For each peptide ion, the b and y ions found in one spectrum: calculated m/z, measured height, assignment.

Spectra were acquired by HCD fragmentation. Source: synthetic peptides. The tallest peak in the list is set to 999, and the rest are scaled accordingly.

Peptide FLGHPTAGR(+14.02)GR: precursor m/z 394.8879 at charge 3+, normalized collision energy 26
175.119/20 y1;
261.160/50 b2;
316.185/10 y6^2+;
364.712/699 y7^2+;
433.241/100 y8^2+;
455.240/20 b4;
461.752/999 y9^2+;
518.294/240 y10^2+;
728.416/70 y7

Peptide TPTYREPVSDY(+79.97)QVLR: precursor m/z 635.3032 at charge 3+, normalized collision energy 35
175.119/290 y1;
199.108/220 b2;
288.203/170 y2;
300.155/10 b3;
310.164/30 b5^2+;
374.685/50 b6^2+;
387.271/110 y3;
423.211/50 b7^2+;
437.197/20 y6^2+;
480.713/80 y7^2+;
515.330/110 y4;
578.774/20 y9^2+;
619.320/50 b5;
721.345/110 y11^2+;
748.362/90 b6;
758.360/380 y5;
802.877/410 y12^2+;
845.415/50 b7;
853.401/999 y13^2+;
873.387/260 y6;
901.927/250 y14^2+;
944.484/50 b8;
960.419/709 y7;
1059.487/50 y8;
1146.543/20 b10;
1156.540/220 y9;
1285.582/20 y10

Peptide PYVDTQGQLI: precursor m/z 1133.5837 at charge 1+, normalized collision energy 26
261.123/150 b2;
360.192/140 b3;
475.219/330 b4;
576.266/180 b5;
659.372/140 y6;
704.325/519 b6;
761.346/150 b7;
889.405/769 b8;
1002.489/999 b9

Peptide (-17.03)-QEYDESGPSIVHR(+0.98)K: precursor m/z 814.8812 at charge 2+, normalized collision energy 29
147.113/450 y1;
304.198/490 y2;
404.145/460 b3;
441.257/999 y3;
519.172/919 b4;
540.325/420 y4;
555.799/130 y10^2+;
648.215/190 b5;
735.247/200 b6;
837.494/450 y7;
894.516/809 y8;
981.548/789 y9;
1325.564/150 b12

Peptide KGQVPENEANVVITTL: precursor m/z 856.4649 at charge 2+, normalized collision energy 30
132.102/20 y1;
186.124/20 b2;
233.150/260 y2;
334.197/150 y3;
413.251/360 b4;
441.719/30 b8^2+;
447.281/40 y4;
477.238/70 b9^2+;
534.259/529 b10^2+;
583.794/999 b11^2+;
633.328/250 b12^2+;
639.346/20 b6;
689.870/40 b13^2+;
740.394/90 b14^2+;
753.389/20 b7;
882.432/60 b8;
953.469/100 b9;
1067.512/310 b10;
1166.580/320 b11;
1265.648/320 b12;
1378.733/140 b13

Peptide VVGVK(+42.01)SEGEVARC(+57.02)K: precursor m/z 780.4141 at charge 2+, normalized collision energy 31
147.113/40 y1;
199.144/260 b2;
256.166/460 b3;
307.143/60 y2;
355.234/80 b4;
463.245/180 y3;
534.282/130 y4;
603.301/430 y10^2+;
633.350/200 y5;
652.835/70 y11^2+;
681.346/899 y12^2+;
730.880/480 y13^2+;
762.393/60 y6;
819.414/519 y7;
948.457/220 y8;
1035.489/999 y9;
1205.594/769 y10;
1361.684/410 y12

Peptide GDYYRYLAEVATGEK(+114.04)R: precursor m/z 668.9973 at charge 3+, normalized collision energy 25
173.056/10 b2;
175.119/40 y1;
302.164/30 y4^2+;
336.119/20 b3;
352.688/250 y5^2+;
388.206/210 y6^2+;
409.677/10 b6^2+;
417.257/120 y2;
437.741/100 y7^2+;
466.219/50 b7^2+;
501.738/140 b8^2+;
537.781/40 y9^2+;
546.299/130 y3;
566.259/509 b9^2+;
603.321/779 y4;
615.793/330 b10^2+;
651.312/190 b11^2+;
655.283/40 b5;
701.836/120 b12^2+;
704.369/999 y5;
730.346/10 b13^2+;
753.905/20 y12^2+;
775.406/809 y6;
794.868/10 b14^2+;
818.347/50 b6;
835.436/50 y13^2+;
874.474/160 y7;
916.968/20 y14^2+;
931.431/130 b7;
1002.468/180 b8;
1074.554/40 y9;
1131.510/589 b9;
1230.579/160 b10;
1301.616/90 b11

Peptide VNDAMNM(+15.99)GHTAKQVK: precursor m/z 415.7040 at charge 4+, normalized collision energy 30
147.113/370 y1;
214.119/280 b2;
246.181/250 y2;
329.146/390 b3;
337.713/20 y6^2+;
374.240/100 y3;
377.198/20 y10^3+;
400.183/230 b4;
406.243/120 y7^2+;
420.878/60 y11^3+;
434.754/310 y8^2+;
482.899/20 y13^3+;
502.335/140 y4;
508.271/370 y9^2+;
565.293/999 y10^2+;
573.372/190 y5;
630.813/689 y11^2+;
645.266/20 b6;
666.332/340 y12^2+;
674.420/340 y6;
723.845/110 y13^2+;
811.478/90 y7;
868.500/160 y8

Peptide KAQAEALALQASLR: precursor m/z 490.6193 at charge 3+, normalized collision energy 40
175.119/480 y1;
188.121/20 y3^2+;
200.139/40 b2;
264.642/20 b5^2+;
287.669/10 y5^2+;
288.203/100 y2;
300.161/20 b6^2+;
328.198/80 b3;
344.211/10 y6^2+;
356.703/20 b7^2+;
375.235/370 y3;
399.235/120 b4;
446.272/939 y4;
528.278/160 b5;
574.331/999 y5;
599.315/609 b6;
671.378/20 y13^2+;
687.415/370 y6;
712.399/350 b7;
758.452/220 y7;
783.436/330 b8;
871.536/10 y8;
896.520/30 b9

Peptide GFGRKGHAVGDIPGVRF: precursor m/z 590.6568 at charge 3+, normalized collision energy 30
166.086/50 y1;
205.097/20 b2;
288.169/150 y5^2+;
370.701/260 b7^2+;
406.220/559 b8^2+;
418.220/20 b4;
455.754/659 b9^2+;
478.277/60 y4;
484.265/100 b10^2+;
541.778/789 b11^2+;
546.315/30 b5;
575.330/999 y5;
584.317/240 y11^2+;
598.320/509 b12^2+;
603.336/20 b6;
646.847/20 b13^2+;
675.357/20 b14^2+;
688.414/340 y6;
724.891/20 b15^2+;
740.395/80 b7;
783.437/60 y15^2+;
803.441/90 y7;
811.432/40 b8;
860.462/519 y8;
959.531/240 y9;
1030.568/80 y10;
1082.549/40 b11;
1195.633/20 b12

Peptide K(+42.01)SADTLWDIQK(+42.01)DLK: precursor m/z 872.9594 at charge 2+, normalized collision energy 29
147.113/60 y1;
258.145/330 b2;
260.197/100 y2;
329.182/250 b3;
375.224/120 y3;
444.209/290 b4;
545.257/80 b5;
545.329/190 y4;
658.341/120 b6;
673.388/260 y5;
786.472/260 y6;
844.420/60 b7;
901.499/599 y7;
959.447/60 b8;
1072.531/30 b9;
1087.578/999 y8;
1200.662/350 y9;
1301.710/280 y10;
1416.737/200 y11;
1485.722/20 b12;
1487.774/210 y12;
1574.806/120 y13

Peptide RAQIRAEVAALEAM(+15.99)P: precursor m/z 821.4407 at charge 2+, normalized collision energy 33
116.071/194 y1;
263.106/83 y2;
334.143/55 y3;
413.238/83 b7^2+;
498.291/83 b9^2+;
533.809/111 b10^2+;
590.352/139 b11^2+;
625.389/55 b5;
654.873/999 b12^2+;
690.391/721 b13^2+;
763.909/583 b14^2+;
825.469/55 b7;
1308.738/55 b12